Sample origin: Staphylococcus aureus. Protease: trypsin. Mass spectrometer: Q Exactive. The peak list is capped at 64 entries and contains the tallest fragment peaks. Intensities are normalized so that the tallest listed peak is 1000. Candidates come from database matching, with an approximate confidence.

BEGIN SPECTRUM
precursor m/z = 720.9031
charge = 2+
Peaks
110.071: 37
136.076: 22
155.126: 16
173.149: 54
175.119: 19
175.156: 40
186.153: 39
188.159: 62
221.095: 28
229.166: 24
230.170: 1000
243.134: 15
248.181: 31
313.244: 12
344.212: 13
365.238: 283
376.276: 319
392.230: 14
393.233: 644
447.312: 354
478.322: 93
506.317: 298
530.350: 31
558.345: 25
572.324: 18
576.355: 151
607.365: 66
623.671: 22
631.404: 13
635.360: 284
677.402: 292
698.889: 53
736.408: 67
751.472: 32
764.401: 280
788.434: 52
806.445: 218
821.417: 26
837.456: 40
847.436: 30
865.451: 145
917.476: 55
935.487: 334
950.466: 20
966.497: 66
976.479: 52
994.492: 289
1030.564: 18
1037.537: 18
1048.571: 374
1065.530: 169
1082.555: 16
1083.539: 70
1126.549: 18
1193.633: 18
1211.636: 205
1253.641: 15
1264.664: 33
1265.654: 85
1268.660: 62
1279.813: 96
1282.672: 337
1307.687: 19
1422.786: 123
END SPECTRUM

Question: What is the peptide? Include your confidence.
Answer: [TMT6plex]-YIEETEAK[TMT6plex], 99%

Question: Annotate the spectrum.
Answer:
376.28 y1
447.31 y2
576.36 y3
677.40 y4
806.45 y5
935.49 y6
1048.57 y7
393.23 b1
506.32 b2
635.36 b3
764.40 b4
865.45 b5
994.49 b6
1065.53 b7
558.35 y3-H2O
788.43 y5-H2O
917.48 y6-H2O
1030.56 y7-H2O
847.44 b5-H2O
976.48 b6-H2O
365.24 a1
478.32 a2
607.37 a3
736.41 a4
837.46 a5
966.50 a6
1037.54 a7
243.13 int(IE)
136.08 immonium Y
230.17 tag ion

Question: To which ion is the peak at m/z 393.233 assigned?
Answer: mz=393.233; ion=b1; description=the first residue (Y), charge 1+

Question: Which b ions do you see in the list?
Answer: b1, b2, b3, b4, b5, b6 and b7.